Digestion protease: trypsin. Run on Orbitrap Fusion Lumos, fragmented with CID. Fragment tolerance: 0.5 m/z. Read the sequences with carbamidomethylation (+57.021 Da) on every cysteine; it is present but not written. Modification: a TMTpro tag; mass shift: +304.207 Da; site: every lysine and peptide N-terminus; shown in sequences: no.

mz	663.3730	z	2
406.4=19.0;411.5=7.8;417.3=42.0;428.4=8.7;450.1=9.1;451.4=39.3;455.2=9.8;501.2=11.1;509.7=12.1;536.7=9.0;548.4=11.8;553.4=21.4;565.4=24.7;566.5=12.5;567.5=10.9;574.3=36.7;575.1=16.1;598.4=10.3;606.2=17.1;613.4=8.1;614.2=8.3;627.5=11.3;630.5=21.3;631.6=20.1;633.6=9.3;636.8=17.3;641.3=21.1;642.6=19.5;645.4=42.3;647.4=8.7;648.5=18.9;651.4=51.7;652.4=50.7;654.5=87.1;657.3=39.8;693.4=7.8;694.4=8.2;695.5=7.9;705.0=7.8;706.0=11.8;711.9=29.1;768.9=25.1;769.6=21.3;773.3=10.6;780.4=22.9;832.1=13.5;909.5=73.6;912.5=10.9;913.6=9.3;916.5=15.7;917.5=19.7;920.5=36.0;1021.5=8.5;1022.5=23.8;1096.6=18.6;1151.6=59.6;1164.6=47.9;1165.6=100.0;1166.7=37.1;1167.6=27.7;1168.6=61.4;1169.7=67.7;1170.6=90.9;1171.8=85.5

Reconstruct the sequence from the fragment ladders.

The 2+ precursor at m/z 663.3730 corresponds to a neutral mass of 1324.731 Da.

The y-ion series, read from the C-terminus, with a start of 19.018 (water plus a proton):
y 417.3: +398.3 = unidentified residues
y 773.3: +356.0 = unidentified residues
y 920.5: +147.2 = F
Difference between MH+ and the last y ion: 405.2 = T with the terminal +304.21

The b series is read from the N-terminus and starts from a proton (1.007):
b1 406.4: +405.4 = T with the terminal +304.21
b2 553.4: +147.0 = F
b4 780.4: +227.0 = a gap (could be A + R, or L/I + N, or Q + V, in either order)
b5 909.5: +129.1 = E
b6 1022.5: +113.0 = L/I
b7 1151.6: +129.1 = E
Spacing between the final b ion and MH+ minus water: 156.1 = R

Result: TF(227.0 Da)ELER, incomplete where a mass is shown. Each L may be isoleucine.

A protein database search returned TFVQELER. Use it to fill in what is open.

227.0: VQ, 227.127 by calculation
The whole peptide comes to 1324.731 Da, against 1324.731 measured.

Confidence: high
Assigned peaks: y3 +LER 417.3, y6 +VQE 773.3, y7 +F 920.5, b1 +T 406.4, b2 +F 553.4, b4 +VQ 780.4, b5 +E 909.5, b6 +L 1022.5, b7 +E 1151.6, precursor-H2O(2+) 654.5